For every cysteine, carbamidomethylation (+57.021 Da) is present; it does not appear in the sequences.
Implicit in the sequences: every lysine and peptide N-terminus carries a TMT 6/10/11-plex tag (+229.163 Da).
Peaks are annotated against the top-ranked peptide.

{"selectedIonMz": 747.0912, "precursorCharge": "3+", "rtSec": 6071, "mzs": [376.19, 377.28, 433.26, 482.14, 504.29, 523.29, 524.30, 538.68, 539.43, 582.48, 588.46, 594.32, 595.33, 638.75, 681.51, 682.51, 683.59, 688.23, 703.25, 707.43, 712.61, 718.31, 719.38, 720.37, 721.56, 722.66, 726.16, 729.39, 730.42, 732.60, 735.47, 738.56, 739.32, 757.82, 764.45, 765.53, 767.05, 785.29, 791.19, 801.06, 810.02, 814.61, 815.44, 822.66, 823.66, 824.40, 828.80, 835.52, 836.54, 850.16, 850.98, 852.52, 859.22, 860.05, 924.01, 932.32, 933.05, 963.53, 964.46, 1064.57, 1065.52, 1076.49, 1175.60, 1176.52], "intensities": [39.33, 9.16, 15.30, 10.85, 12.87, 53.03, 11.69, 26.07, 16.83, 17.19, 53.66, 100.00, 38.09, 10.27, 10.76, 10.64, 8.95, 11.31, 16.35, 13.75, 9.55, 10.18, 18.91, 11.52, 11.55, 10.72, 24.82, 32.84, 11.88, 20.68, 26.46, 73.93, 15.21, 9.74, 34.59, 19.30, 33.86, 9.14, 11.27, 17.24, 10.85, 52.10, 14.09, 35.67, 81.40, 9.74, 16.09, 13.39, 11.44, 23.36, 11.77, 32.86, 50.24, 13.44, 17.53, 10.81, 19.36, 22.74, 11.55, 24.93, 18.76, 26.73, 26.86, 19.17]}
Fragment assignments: y(1) at 376.19, y(1) M+1 at 377.28, y(2) at 523.29, y(2) M+1 at 524.30, b(8)++ at 538.68, y(9)++ at 582.48, b(9)++ at 588.46, y(3) at 594.32, y(3) M+1 at 595.33, y(10)++ at 638.75, y(4) at 707.43, b(12)-H2O++ at 729.39, b(12)++ at 738.56, b(13)-H2O++ at 757.82, y(5) at 764.45, y(5) M+1 at 765.53, b(13)++ at 767.05, b(14)-H2O++ at 814.61, b(14)++ at 823.66, y(6) at 835.52, b(15)++ or y(15)++ at 859.22, b(7) at 963.53, b(7) M+1 at 964.46, y(8) at 1064.57, y(8) M+1 at 1065.52, b(8) at 1076.49, b(9) at 1175.60, b(9) M+1 at 1176.52
Ranking: {"EYGGLDVLVN(+0.98)NAGIAFK": 0.50, "EYGGLDVLVNN(+0.98)AGIAFK": 0.50}
Same sequence; the site is what is uncertain.
Neutral mass: 2238.252 Da

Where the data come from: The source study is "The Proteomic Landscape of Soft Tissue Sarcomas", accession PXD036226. In terms of species, the sample is from Homo sapiens. Sample conditions: material: formalin-fixed paraffin-embedded tumour tissue; clinical group: soft tissue sarcoma; mixed: 10 sarcoma patient samples plus pooled reference; fraction: high-pH fraction 05. Cleaved with trypsin. The measurements used Orbitrap Fusion Lumos as the mass spectrometer and CID for fragmentation. MS2 resolution: low (0.5 m/z tolerance).